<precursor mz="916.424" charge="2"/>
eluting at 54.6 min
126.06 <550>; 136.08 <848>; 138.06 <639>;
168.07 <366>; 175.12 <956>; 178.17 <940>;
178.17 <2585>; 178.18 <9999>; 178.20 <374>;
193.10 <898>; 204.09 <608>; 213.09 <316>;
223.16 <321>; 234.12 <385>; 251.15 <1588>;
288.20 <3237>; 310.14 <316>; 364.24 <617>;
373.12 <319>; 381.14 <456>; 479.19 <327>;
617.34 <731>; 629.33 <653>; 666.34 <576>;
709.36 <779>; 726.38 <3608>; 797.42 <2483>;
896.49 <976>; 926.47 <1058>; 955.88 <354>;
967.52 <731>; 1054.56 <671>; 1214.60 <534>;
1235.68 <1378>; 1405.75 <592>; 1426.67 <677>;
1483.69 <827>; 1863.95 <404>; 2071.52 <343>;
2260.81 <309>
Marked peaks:
m/z 175.12: y1
m/z 288.20: y2
m/z 629.33: y5
m/z 726.38: y6
m/z 797.42: y7
m/z 896.49: y8
m/z 967.52: y9
m/z 1054.56: y10
m/z 1214.60: y11
m/z 1426.67: y13
m/z 1483.69: y14
m/z 709.36: y6-NH3
m/z 193.10: a2
m/z 213.09: int PD
m/z 373.12: int PDC(+57.02)
m/z 136.08: imm Y
Hits:
1) GYQGPDC(+57.02)SAVAPPEDLR (secure)
Modified residues: carbamidomethylation on C7
Molecular formula: C77H118N22O28S
Calculated mass: 1830.8207 Da
Explained intensity: 42%
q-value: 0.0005
Precursor neutral mass: 1830.833 Da

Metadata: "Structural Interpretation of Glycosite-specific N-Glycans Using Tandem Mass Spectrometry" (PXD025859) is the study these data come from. Sample details: organism: Mus musculus; material: brain; treatment: fucosidase. For digestion, trypsin was used. These are HCD spectra acquired on Orbitrap Fusion Lumos.